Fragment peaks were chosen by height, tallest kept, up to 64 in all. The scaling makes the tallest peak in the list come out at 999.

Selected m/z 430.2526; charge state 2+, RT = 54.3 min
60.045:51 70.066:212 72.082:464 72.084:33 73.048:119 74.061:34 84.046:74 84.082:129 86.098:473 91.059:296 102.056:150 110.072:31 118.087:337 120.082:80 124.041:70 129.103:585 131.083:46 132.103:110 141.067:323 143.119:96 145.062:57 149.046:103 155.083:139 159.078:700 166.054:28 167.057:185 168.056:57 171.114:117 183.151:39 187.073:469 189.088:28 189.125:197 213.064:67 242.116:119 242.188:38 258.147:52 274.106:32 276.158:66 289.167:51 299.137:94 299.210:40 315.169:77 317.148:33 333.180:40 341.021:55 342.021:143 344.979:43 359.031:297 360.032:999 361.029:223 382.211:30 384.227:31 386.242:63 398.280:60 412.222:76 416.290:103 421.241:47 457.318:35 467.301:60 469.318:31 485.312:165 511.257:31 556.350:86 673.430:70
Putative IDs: {"GESGIKVAV": "very high"}
Calculated mass: 858.4811 Da
Explained intensity: 39%
Backbone bonds with an ion: 5 of 8
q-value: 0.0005
Protein: WD repeat-containing protein 82 (WDR82, Q6UXN9)
Protein positions: 268-276
Protein's organism: Homo sapiens
Fragment assignments:
60.045 51 imm. S
70.066 212 ?
72.082 464 imm. V
72.084 33 ?
73.048 119 ?
74.061 34 ?
84.046 74 imm. E-H2O
84.082 129 imm. K-NH3
86.098 473 imm. L/I
91.059 296 ?
102.056 150 imm. E
110.072 31 ?
118.087 337 y(1)
120.082 80 ?
124.041 70 ?
129.103 585 ?
131.083 46 ?
132.103 110 ?
141.067 323 ?
143.119 96 ?
145.062 57 ?
149.046 103 ?
155.083 139 ?
159.078 700 a(2)
166.054 28 ?
167.057 185 ?
168.056 57 ?
171.114 117 y(2)-H2O
183.151 39 ?
187.073 469 b(2)
189.088 28 ?
189.125 197 y(2)
213.064 67 ?
242.116 119 ?
242.188 38 ?
258.147 52 int(SGI)
274.106 32 b(3)
276.158 66 ?
289.167 51 ?
299.137 94 ?
299.210 40 int(GIK)
315.169 77 ?
317.148 33 ?
333.180 40 ?
341.021 55 ?
342.021 143 ?
344.979 43 ?
359.031 297 ?
360.032 999 ?
361.029 223 ?
382.211 30 ?
384.227 31 ?
386.242 63 int(SGIK)
398.280 60 y(4)-H2O
412.222 76 ?
416.290 103 y(4)
421.241 47 ?
457.318 35 ?
467.301 60 ?
469.318 31 ?
485.312 165 ?
511.257 31 ?
556.350 86 ?
673.430 70 y(7)

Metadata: Origin (species): Homo sapiens. Sample conditions: strain: HAP1; material: cultured cells; extract: HLA class I immunopeptides (W6/32 immunoprecipitation). Was there a digestion step? No, the peptides were measured without protease treatment. Acquisition details: instrument Q Exactive HF, fragmentation HCD.